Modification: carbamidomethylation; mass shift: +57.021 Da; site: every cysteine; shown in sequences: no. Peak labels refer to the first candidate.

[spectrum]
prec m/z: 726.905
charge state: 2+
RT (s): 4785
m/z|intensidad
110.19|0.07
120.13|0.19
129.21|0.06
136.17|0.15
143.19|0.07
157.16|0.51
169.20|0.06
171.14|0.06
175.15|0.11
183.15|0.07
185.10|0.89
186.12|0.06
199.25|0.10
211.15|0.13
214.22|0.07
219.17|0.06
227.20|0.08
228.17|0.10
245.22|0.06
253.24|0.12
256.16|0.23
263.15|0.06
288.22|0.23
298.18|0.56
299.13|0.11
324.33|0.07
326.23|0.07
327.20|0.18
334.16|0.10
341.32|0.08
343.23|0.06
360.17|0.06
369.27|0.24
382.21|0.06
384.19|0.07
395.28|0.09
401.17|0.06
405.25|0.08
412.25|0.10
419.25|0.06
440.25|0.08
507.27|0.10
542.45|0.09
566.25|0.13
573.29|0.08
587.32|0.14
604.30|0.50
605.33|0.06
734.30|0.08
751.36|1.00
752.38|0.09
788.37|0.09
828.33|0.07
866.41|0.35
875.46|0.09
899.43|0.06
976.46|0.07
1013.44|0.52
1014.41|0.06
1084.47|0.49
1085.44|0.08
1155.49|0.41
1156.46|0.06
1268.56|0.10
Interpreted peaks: none made
Leading candidate: no reliable match
Measured neutral mass: 1451.795 Da

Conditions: Species of origin: Salmonella phage SPN3US. Recorded for this sample: material: cells; medium: M9CA medium with glucose. Enzyme: trypsin. For these measurements the instrument was Orbitrap Fusion Lumos. Expect fragment mass errors of up to 0.5 m/z.